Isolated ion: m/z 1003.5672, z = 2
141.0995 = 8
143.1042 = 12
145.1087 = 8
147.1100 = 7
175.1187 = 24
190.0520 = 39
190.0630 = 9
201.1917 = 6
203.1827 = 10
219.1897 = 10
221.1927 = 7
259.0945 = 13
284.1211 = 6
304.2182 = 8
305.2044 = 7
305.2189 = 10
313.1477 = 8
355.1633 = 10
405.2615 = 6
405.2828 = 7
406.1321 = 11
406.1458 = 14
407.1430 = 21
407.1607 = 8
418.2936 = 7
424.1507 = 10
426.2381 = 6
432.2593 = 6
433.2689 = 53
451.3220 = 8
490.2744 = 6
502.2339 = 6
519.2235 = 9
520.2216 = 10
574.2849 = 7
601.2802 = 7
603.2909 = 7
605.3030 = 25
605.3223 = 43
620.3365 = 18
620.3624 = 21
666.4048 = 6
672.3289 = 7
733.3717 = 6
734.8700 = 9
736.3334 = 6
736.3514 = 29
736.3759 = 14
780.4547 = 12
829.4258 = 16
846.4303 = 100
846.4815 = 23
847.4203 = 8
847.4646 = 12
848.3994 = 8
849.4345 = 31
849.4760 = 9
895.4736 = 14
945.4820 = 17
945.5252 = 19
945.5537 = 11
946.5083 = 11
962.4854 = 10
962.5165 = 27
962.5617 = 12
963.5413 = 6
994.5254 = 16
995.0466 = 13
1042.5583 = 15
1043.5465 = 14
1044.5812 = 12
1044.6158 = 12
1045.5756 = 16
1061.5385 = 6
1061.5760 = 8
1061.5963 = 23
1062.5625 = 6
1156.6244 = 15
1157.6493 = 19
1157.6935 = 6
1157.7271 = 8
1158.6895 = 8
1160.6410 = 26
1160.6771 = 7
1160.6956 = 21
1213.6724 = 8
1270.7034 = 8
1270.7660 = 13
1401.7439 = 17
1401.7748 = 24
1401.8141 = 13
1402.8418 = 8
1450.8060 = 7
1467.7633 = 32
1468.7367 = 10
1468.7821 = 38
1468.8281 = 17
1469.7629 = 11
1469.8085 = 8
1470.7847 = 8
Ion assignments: 175.1187 y1 | 620.3624 y6 | 846.4303 y8 | 945.5252 y9 | 1044.5812 y10 | 1157.6493 y11 | 1270.7660 y12 | 1401.7748 y13 | 433.2689 b1 | 605.3223 b3 | 736.3514 b4 | 849.4345 b5 | 962.5165 b6 | 1061.5963 b7 | 1160.6771 b8 | 829.4258 y8-NH3 | 405.2828 a1 | 995.0466 p-NH3(2+) | 284.1211 int. PEG | 355.1633 int. PEGA
Interpretation: [iTRAQ8plex]-QGDMLLVVPEGAFAVR
Certainty: 99%
Modifications: an iTRAQ 8-plex tag on the N-terminus
Precursor mass error: +11.2 ppm
Matched intensity: 35%
Bonds covered: 9 of 15
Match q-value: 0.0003

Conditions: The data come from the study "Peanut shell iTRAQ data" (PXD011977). The sample was sourced from Arachis hypogaea. Experimental condition: run type: fraction series; material: shell; extract: high-pH reversed-phase peptide fraction; itraq channels: mixed treatment conditions. Protease for the digest: trypsin. Recorded on TripleTOF 5600.